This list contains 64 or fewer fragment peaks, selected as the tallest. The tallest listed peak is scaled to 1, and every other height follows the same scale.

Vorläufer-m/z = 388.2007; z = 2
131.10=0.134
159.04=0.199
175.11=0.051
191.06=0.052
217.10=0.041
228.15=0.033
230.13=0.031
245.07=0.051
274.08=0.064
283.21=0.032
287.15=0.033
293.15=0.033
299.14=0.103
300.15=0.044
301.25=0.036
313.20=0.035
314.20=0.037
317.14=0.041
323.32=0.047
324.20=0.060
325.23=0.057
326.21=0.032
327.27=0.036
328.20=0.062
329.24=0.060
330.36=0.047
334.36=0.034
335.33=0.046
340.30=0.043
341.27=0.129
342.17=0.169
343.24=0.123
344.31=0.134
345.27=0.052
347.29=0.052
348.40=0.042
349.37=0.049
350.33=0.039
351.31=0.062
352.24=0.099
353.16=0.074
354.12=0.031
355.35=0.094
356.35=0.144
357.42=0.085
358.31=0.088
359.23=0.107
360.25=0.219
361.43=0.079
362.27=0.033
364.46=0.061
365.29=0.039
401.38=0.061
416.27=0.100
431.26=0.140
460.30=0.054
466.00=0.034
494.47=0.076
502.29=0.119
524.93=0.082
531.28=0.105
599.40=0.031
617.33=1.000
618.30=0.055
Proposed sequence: SAS[+27.9949]AAAAAK
Posterior probability: 90%
Also possible: n/a
Calculated monoisotopic mass: 774.3872 Da | Mass error: -0.4 ppm | Intensity explained: 41% | Protein: Uncharacterized protein (TCDM_06825, V5BFQ6) | Organism: Trypanosoma cruzi | Neutral mass: 774.387 Da | Residues the ladder does not order: S1-A2, A6-K9
Peak identities:
131.10=0.134 = a2
159.04=0.199 = b2
175.11=0.051 = ?
191.06=0.052 = ?
217.10=0.041 = ?
228.15=0.033 = ?
230.13=0.031 = ?
245.07=0.051 = ?
274.08=0.064 = b3
283.21=0.032 = ?
287.15=0.033 = ?
293.15=0.033 = ?
299.14=0.103 = ?
300.15=0.044 = ?
301.25=0.036 = ?
313.20=0.035 = ?
314.20=0.037 = ?
317.14=0.041 = ?
323.32=0.047 = ?
324.20=0.060 = ?
325.23=0.057 = ?
326.21=0.032 = ?
327.27=0.036 = ?
328.20=0.062 = ?
329.24=0.060 = ?
330.36=0.047 = ?
334.36=0.034 = ?
335.33=0.046 = ?
340.30=0.043 = ?
341.27=0.129 = ?
342.17=0.169 = y4-H2O
343.24=0.123 = ?
344.31=0.134 = ?
345.27=0.052 = ?
347.29=0.052 = ?
348.40=0.042 = ?
349.37=0.049 = ?
350.33=0.039 = ?
351.31=0.062 = ?
352.24=0.099 = ?
353.16=0.074 = ?
354.12=0.031 = ?
355.35=0.094 = ?
356.35=0.144 = ?
357.42=0.085 = ?
358.31=0.088 = ?
359.23=0.107 = ?
360.25=0.219 = y4
361.43=0.079 = ?
362.27=0.033 = ?
364.46=0.061 = ?
365.29=0.039 = ?
401.38=0.061 = ?
416.27=0.100 = b5
431.26=0.140 = y5
460.30=0.054 = ?
466.00=0.034 = ?
494.47=0.076 = ?
502.29=0.119 = y6
524.93=0.082 = ?
531.28=0.105 = ?
599.40=0.031 = y7-H2O
617.33=1.000 = y7
618.30=0.055 = y7 iso1

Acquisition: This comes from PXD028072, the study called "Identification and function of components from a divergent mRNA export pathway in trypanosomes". The sample material stems from Trypanosoma cruzi Dm28c. Conditions of this sample: strain: Dm28c; treatment: pull-down bait TcSub2. The protease used was trypsin. The instrument used was LTQ Orbitrap XL ETD. The fragment scans are low resolution (about ±0.5 m/z).